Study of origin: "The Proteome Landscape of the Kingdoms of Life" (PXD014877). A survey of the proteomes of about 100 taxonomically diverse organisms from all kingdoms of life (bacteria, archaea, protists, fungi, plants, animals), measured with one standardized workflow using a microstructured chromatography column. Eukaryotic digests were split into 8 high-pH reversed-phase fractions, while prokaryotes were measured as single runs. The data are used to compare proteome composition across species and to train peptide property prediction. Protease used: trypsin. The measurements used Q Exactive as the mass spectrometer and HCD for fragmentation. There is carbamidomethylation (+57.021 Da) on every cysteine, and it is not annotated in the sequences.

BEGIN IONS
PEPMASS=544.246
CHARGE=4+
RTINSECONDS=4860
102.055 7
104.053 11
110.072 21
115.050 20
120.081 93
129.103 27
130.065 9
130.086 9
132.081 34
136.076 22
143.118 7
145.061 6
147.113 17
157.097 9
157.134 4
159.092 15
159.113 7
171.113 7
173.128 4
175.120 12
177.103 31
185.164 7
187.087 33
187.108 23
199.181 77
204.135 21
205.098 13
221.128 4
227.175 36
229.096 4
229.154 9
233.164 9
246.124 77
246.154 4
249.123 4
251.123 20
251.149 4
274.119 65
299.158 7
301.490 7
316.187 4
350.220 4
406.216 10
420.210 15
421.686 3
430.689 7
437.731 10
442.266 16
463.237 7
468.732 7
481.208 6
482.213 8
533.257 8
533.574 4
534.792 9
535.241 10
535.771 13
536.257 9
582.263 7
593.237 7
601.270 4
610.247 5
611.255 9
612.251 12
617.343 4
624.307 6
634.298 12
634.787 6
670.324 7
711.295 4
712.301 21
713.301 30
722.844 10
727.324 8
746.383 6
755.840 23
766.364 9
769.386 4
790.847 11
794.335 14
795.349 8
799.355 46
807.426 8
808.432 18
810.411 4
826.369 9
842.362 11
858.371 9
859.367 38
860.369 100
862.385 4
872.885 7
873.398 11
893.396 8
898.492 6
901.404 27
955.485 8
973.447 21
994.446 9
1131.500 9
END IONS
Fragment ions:
| m/z | ion |
|---|---|
| 102.055 | immonium E |
| 110.072 | immonium H |
| 120.081 | immonium F |
| 129.103 | y1-18 |
| 130.086 | y1-17 |
| 147.113 | y1 |
| 159.092 | immonium W |
| 187.108 | y2-17 |
| 204.135 | y2 |
| 246.124 | a2 |
| 274.119 | b2 |
| 420.210 | y4 |
| 535.241 | y5 |
| 582.263 | y16(3+) |
| 601.270 | y17(3+) |
| 634.298 | y6 |
| 634.787 | y11(2+) |
| 727.324 | y13(2+) |
| 755.840 | y14(2+) |
| 790.847 | y15-17(2+) |
| 794.335 | y7 |
| 799.355 | y15(2+) |
| 872.885 | y16(2+) |
| 893.396 | y8 |
| 901.404 | y17(2+) |
| 994.446 | y9 |
| 1131.500 | y10 |
Proposed sequence: SWVGFSGGQHHTVCVDSEGK
Confidence in the match: 99%
Elemental formula: C93H136N28O31S; Calculated monoisotopic mass: 2172.9647 Da; Matched intensity: 39%; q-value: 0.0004; Organism: Gallus gallus; Precursor neutral mass: 2172.955 Da
Probably co-isolated: LLFTESCSK, 2+, precursor 542.77. Ions: b2 227.175, y4 481.208, y5 610.247, y6 711.295, y7 858.371